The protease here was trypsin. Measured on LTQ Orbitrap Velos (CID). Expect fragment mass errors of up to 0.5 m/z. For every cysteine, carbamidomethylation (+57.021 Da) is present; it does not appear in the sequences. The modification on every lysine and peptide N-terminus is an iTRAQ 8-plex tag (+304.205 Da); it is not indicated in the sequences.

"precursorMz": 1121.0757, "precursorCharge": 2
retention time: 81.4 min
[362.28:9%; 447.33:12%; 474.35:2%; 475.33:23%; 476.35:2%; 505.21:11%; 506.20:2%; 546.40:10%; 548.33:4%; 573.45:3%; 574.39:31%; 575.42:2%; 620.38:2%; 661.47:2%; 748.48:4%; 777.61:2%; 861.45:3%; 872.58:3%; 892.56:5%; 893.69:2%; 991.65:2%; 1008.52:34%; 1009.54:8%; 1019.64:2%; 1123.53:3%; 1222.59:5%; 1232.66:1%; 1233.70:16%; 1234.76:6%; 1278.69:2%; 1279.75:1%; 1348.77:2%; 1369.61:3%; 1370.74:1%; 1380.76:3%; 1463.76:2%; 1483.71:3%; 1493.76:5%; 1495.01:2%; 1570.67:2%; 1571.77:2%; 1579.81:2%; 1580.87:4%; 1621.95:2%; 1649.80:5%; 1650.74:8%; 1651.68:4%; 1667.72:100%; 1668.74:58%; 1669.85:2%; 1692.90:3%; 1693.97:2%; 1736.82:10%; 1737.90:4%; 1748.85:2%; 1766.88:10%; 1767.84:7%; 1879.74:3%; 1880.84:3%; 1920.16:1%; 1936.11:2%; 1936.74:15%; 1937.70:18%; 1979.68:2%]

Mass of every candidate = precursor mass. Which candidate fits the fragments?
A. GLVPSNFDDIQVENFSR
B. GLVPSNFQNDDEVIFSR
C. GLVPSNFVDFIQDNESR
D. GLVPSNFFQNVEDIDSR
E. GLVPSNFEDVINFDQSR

(C)

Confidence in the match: secure, 99%
Annotated peaks:
mz,ion
362.28,b1+
447.33,a2+
475.33,b2+
476.35,b2+ isotope
505.21,y4+
506.20,y4+ isotope
546.40,a3+
574.39,b3+
575.42,b3+ isotope
748.48,y6+
861.45,y7+
872.58,b6+
991.65,a7+
1008.52,y8+
1009.54,y8+ isotope
1019.64,b7+
1123.53,y9+
1222.59,y10+
1233.70,b9+
1234.76,b9+ isotope
1369.61,y11+
1370.74,y11+ isotope
1380.76,b10+
1483.71,y12+
1493.76,b11+
1570.67,y13+
1571.77,y13+ isotope
1621.95,b12+
1649.80,y14-H2O+
1650.74,y14-NH3+
1651.68,y14-NH3+ isotope
1667.72,y14+
1668.74,y14+ isotope
1736.82,b13+
1737.90,b13+ isotope
1748.85,y15-H2O+
1766.88,y15+
1767.84,y15+ isotope